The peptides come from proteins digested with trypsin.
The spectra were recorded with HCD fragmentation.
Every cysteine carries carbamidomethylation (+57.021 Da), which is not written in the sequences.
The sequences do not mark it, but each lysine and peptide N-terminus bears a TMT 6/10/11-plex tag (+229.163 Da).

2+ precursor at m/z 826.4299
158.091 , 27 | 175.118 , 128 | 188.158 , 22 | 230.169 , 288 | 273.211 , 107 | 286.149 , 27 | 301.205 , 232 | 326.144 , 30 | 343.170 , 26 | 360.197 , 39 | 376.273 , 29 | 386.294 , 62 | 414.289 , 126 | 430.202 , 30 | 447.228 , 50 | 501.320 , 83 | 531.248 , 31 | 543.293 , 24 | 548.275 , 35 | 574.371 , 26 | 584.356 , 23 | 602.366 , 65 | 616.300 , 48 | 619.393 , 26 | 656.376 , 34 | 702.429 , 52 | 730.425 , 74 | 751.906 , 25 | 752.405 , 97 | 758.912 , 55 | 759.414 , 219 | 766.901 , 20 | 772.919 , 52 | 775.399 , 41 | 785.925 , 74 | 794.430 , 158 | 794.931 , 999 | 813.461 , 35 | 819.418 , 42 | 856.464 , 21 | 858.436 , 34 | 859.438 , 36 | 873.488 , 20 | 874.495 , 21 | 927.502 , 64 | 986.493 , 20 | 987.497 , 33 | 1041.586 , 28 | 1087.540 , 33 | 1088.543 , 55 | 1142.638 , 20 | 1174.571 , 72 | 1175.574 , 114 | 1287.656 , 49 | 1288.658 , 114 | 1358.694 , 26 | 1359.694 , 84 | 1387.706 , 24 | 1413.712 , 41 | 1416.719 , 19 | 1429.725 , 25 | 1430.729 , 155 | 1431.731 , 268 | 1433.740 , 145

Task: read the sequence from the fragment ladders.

A neutral mass of 1650.845 Da follows from the precursor at m/z 826.4299 with charge 2+.

Take water plus a proton (19.018) as the start and read the y series from the C-terminus:
y1 175.118: +156.100 = R
y3 360.197: +185.079 = a mass that would fit A + N, or G + Q
y4 447.228: +87.031 = S
y5 548.275: +101.047 = T
y7 775.399: +227.124 = a mass that would fit A + R, or L/I + N, or Q + V
Step from the last y ion to MH+: 876.45 = a gap that this step does not resolve

Series: b; read from: N-terminus; start: a proton (1.007):
b1 301.205: +300.198 = A with the terminal +229.16
b2 414.289: +113.084 = L/I
b3 501.320: +87.031 = S
b4 602.366: +101.046 = T
b5 730.425: +128.059 = Q

Across the two ladders, b 730.425 to the complement of y 775.399: 147.04 = M(+15.99)

That gives ALSTQM(+15.99)[227.124]TS[185.079]R; these steps do not settle the rest. Read L as L or I.

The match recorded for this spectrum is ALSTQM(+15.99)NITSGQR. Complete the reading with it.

NI accounts for the 227.124 gap (calc. 227.127).
GQ accounts for the 185.079 gap (calc. 185.080).
Calculated mass 1650.856 Da; observed 1650.845 Da.

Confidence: 0.99
Annotated peaks:
y1-NH3	158.091
y1	175.118
cleaved tag	230.169
a1	273.211
y2-NH3	286.149
b1	301.205
y3-NH3	343.170
y3	360.197
a2	386.294
b2	414.289
y4-NH3	430.202
y4	447.228
b3	501.320
y5-NH3	531.248
y5	548.275
a4	574.371
b4-H2O	584.356
b4	602.366
a5	702.429
b5	730.425
y7	775.399
precursor-CH4SO++	794.430
b6-CH4SO	813.461
y8-CH4SO	858.436
y8-CH4SO isotope	859.438
b7-CH4SO	927.502
y9-CH4SO	986.493
y10-CH4SO	1087.540
y11-CH4SO	1174.571
y12-CH4SO	1287.656